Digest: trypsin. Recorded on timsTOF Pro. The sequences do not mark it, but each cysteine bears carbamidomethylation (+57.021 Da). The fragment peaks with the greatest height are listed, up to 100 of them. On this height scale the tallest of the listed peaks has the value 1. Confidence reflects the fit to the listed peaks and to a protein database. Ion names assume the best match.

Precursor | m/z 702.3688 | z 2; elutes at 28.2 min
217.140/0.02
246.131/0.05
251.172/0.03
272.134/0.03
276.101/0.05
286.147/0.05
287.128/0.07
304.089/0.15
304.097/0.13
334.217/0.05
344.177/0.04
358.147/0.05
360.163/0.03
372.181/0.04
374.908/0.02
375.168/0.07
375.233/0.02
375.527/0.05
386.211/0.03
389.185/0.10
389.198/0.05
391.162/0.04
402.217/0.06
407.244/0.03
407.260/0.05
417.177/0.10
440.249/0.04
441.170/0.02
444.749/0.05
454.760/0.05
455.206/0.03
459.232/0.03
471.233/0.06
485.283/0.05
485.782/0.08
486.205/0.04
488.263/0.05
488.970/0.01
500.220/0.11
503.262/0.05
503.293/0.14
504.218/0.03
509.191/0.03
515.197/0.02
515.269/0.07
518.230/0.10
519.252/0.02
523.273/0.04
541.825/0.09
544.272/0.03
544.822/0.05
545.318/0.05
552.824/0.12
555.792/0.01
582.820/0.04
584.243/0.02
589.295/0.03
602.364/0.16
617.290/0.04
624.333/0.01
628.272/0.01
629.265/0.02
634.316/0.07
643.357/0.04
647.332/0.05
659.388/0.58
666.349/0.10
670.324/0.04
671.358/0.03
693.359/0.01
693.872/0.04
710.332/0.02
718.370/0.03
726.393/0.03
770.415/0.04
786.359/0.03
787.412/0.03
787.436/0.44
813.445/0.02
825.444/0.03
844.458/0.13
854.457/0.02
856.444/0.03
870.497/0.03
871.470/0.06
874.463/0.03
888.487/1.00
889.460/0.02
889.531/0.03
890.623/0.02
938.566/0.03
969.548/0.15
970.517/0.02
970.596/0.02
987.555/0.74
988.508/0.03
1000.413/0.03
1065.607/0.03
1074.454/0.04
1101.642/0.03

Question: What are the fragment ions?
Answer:
ion	m/z
y3+	375.233
y4+	503.293
y5+	602.364
y6+	659.388
y7+	787.436
y8+	888.487
y8++	444.749
y9+	987.555
b3+	304.097
b4+	417.177
b6+	617.290
y4-H2O+	485.283
y7-NH3+	770.415
y8-NH3+	871.470
y9-H2O+	969.548
y9-NH3+	970.517
y10-H2O++	541.825
a3+	276.101
a4+	389.185
p-H2O++	693.359

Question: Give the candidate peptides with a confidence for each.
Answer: GDMIVTQGVQTVR (prob. 99%)

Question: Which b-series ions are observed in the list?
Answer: b3, b4 and b6.

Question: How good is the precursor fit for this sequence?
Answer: Error in ppm: -0.6 (calculated m/z 702.3692).

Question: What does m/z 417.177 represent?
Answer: The ion b4+ accounts for m/z 417.177: the first 4 residues (GDMI), charge 1+.